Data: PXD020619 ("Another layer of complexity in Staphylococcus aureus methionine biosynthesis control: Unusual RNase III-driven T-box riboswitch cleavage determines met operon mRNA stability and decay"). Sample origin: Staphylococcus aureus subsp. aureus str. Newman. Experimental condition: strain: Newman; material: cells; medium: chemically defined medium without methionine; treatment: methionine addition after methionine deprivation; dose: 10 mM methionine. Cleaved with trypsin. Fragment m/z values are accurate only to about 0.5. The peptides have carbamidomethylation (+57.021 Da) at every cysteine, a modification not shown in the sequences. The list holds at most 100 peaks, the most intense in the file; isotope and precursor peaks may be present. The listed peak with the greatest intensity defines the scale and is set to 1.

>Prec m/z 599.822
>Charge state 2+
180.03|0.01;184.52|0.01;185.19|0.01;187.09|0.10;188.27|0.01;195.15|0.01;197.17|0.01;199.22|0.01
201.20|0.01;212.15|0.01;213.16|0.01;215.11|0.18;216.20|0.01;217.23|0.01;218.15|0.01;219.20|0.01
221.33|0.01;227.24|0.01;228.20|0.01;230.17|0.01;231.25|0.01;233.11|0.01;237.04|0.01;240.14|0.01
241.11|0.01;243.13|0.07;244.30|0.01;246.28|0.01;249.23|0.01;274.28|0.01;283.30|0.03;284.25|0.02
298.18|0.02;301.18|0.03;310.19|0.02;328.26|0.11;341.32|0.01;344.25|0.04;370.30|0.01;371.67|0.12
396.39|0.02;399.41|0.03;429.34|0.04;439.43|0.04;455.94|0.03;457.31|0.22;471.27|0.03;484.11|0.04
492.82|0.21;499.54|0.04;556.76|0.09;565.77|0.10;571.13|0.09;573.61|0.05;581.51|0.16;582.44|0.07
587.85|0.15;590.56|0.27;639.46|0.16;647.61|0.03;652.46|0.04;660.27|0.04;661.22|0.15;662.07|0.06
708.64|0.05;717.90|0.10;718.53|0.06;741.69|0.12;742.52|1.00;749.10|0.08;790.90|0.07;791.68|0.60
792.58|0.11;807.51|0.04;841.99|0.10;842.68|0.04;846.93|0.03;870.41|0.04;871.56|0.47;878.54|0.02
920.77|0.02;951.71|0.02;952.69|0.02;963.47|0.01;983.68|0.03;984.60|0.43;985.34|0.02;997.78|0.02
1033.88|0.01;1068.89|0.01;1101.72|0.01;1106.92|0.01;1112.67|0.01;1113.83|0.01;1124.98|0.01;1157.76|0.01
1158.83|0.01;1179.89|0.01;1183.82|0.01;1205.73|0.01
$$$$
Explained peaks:
- a2, 187.09
- b2, 215.11
- b3, 328.26
- y6 2+, 371.67
- y3, 399.41
- a4, 429.34
- b4-H2O, 439.43
- b4, 457.31
- y8 2+, 492.82
- y6, 742.52
- y7, 871.56
- y8, 984.60
Rank 1: TLIEPDMTLR(+10)
P(correct): 0.99
Modified residues: a heavy SILAC label on R10; Explained intensity: 44%; Bonds covered: 4 of 9; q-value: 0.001